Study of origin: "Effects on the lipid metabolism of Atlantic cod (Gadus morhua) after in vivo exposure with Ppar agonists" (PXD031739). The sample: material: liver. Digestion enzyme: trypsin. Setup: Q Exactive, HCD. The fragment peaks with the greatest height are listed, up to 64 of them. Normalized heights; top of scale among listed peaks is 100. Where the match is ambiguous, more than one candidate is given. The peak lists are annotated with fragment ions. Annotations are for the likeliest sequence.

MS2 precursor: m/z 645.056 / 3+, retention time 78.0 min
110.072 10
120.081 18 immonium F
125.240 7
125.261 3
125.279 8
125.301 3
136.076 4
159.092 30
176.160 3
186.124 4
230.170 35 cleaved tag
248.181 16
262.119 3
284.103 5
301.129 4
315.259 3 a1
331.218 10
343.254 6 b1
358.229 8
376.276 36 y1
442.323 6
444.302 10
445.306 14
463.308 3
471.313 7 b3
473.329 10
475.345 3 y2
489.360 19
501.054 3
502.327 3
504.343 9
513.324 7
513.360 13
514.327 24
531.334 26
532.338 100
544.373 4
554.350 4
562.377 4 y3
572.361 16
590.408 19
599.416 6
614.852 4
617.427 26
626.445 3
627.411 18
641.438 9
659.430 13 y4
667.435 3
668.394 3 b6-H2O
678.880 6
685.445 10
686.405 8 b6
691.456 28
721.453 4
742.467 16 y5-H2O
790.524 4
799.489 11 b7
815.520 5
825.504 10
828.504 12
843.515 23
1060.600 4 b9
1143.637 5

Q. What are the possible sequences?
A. [+229.1629]-LAGAGSLFNITPSVK[+229.1629]
Conf.: very high

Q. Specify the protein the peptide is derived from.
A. G patch domain containing 1 (GPATCH1, A0A8C4YZZ6), residues 802 to 816.

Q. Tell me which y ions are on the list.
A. y1, y2, y3 and y4.

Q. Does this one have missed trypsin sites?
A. No missed cleavages.